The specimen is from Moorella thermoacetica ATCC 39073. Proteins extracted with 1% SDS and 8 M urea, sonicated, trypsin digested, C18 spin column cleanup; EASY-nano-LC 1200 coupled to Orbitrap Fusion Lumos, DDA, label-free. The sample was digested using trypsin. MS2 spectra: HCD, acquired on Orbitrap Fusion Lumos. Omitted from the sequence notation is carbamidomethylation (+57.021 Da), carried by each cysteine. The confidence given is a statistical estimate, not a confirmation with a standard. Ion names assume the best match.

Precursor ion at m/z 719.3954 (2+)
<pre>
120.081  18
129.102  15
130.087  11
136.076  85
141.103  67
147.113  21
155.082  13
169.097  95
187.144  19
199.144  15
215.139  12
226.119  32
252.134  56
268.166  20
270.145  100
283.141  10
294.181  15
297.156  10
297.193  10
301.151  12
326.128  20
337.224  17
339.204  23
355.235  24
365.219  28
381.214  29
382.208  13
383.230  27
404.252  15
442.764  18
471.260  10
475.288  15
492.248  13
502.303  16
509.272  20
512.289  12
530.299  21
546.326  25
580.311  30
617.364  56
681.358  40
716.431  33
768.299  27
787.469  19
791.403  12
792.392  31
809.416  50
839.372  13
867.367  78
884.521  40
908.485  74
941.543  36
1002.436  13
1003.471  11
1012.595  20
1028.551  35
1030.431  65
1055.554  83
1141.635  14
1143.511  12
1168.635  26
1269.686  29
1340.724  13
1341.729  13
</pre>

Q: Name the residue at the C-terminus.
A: K, lysine.

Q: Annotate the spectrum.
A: 147.113 [y1] | 294.181 [y2] | 381.214 [y3] | 509.272 [y4] | 580.311 [y5] | 681.358 [y6] | 809.416 [y7] | 908.485 [y8] | 1055.554 [y9] | 1168.635 [y10] | 1269.686 [y11] | 1340.724 [y12] | 169.097 [b2] | 270.145 [b3] | 383.230 [b4] | 530.299 [b5] | 129.102 [y1-H2O] | 130.087 [y1-NH3] | 492.248 [y4-NH3] | 791.403 [y7-H2O] | 792.392 [y7-NH3] | 252.134 [b3-H2O] | 365.219 [b4-H2O] | 512.289 [b5-H2O] | 141.103 [a2] | 355.235 [a4] | 502.303 [a5] | 187.144 [internal TL-CO] | 215.139 [internal TL] | 283.141 [internal QTA-H2O] | 301.151 [internal QTA] | 120.081 [Imm-F] | 1341.729 [y12 iso1]

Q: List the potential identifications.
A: PATLFVQTAQSFK
How sure: 90%